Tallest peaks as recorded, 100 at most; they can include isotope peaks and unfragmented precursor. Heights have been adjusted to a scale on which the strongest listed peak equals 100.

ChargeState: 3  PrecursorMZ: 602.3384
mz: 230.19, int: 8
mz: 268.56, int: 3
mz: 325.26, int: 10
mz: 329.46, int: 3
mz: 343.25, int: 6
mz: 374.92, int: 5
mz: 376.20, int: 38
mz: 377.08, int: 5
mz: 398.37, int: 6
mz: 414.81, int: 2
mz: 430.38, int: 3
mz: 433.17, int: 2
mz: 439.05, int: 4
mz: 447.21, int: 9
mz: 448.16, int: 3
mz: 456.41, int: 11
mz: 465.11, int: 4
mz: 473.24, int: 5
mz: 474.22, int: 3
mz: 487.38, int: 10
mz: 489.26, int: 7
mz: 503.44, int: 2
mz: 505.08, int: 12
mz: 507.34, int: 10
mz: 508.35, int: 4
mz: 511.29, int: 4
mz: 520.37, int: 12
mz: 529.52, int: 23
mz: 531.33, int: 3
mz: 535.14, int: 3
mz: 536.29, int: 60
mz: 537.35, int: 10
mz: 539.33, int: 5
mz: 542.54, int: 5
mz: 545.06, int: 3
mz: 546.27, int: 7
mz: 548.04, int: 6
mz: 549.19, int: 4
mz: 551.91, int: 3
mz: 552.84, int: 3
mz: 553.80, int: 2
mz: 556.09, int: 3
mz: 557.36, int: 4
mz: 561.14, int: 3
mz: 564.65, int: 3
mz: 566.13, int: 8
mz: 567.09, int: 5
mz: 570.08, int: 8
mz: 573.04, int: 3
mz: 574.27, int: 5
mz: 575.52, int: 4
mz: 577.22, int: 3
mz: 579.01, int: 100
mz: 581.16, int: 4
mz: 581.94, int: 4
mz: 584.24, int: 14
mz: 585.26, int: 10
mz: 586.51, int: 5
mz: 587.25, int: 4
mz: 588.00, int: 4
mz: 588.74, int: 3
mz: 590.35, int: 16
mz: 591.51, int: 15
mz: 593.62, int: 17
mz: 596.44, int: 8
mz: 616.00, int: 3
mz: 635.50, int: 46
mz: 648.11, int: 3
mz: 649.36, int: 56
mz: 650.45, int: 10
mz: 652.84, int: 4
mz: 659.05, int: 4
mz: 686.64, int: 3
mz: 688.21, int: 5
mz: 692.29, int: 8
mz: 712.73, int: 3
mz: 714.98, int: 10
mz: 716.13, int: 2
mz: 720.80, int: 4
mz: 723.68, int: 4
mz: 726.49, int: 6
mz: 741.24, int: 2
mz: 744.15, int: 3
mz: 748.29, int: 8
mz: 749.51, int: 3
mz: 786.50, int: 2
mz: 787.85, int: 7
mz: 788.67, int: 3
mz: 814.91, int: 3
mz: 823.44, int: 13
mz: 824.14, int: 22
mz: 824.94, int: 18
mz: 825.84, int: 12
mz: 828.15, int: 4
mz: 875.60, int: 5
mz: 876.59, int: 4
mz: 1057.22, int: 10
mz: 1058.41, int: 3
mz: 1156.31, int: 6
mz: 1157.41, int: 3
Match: (+229.16)-IPWDSTQVIC(+57.02)K(+229.16), probability 0.99
Chemical formula: C76[13C]8H135N17[15N]2O22S | Calculated mass: 1803.9959 Da | Precursor mass error: -1.4 ppm | Share of listed intensity explained: 46% | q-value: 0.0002 | Species: Homo sapiens | Residues whose order the peaks leave open: P2-W3, S5-Q7
Annotated peaks: y3++ at 325.26 | b1+ at 343.25 | y1+ at 376.20 | y1+ iso1 at 377.08 | b6-H2O++ at 456.41 | b7-H2O++ at 520.37 | b7++ at 529.52 | y2+ at 536.29 | y2+ iso1 at 537.35 | b8++ at 579.01 | y8++ at 590.35 | b9++ at 635.50 | y3+ at 649.36 | y3+ iso1 at 650.45 | b4+ at 741.24

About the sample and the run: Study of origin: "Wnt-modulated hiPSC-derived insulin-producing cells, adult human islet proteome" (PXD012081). Derived from Homo sapiens. Experimental condition: run type: fraction series; material: hiPSC-derived pancreatic endocrine cells and adult pancreatic islets (mixed in TMT pool); extract: basic pH reversed-phase peptide fraction. Peptides were produced with trypsin as the protease. For these measurements the instrument was Orbitrap Fusion and fragmentation was done by CID. Fragment tolerance: 0.5 m/z.